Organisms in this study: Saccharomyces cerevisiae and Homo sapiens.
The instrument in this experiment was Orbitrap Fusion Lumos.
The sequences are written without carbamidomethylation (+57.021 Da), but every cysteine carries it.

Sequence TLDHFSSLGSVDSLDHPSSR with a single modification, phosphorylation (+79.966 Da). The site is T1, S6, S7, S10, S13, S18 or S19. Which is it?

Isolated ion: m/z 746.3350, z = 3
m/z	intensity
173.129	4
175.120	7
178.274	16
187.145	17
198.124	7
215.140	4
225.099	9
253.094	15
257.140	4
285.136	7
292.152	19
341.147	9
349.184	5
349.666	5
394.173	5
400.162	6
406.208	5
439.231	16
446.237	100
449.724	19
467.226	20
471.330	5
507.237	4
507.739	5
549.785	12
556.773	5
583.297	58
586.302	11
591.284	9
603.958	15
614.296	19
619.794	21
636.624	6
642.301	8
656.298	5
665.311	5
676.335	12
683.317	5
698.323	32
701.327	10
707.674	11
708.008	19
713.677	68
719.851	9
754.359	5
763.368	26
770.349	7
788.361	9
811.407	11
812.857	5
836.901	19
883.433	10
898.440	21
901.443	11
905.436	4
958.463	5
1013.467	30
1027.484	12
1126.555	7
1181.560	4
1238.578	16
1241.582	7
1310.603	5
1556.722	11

Modified at S10: TLDHFSSLGS(ph)VDSLDHPSSR. The modification must be on S10, not on S7, to fit b7 at 788.361, b8 at 901.443 and b9 at 958.463. For y8++ at 449.724, y8 at 898.440 and y9 at 1013.467, S10 gives a match and placement on S13 gives none. With the modification on S10 there is a fit to b6 at 701.327, b7 at 788.361 and b8 at 901.443; with it on S6 there is not.

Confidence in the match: very high, 99%
Fragment annotation: 175.120 y1, 187.145 a2, 215.140 b2, 225.099 int DH-CO, 253.094 int DH, 257.140 int HF-CO, 285.136 int HF, 292.152 y5++, 349.184 y3, 349.666 y6++, 400.162 int DHF, 406.208 y7++, 439.231 a4, 446.237 y4, 449.724 y8++, 467.226 b4, 507.237 y9++, 507.739 y9++ 13C, 556.773 y10++, 583.297 y5, 586.302 a5, 591.284 y11-H3PO4++, 614.296 b5, 619.794 y12-H3PO4++, 636.624 y17+++, 676.335 y13-H3PO4++, 683.317 b6-H2O, 698.323 y6, 701.327 b6, 713.677 precursor-H3PO4+++, 719.851 y14-H3PO4++, 763.368 y15-H3PO4++, 770.349 b14++, 788.361 b7, 811.407 y7, 836.901 y16-H3PO4++, 883.433 b8-H2O, 898.440 y8, 901.443 b8, 905.436 y17-H3PO4++, 958.463 b9, 1013.467 y9, 1027.484 b10-H3PO4, 1126.555 b11-H3PO4, 1181.560 y11-H3PO4, 1238.578 y12-H3PO4, 1241.582 b12-H3PO4, 1556.722 b15-H3PO4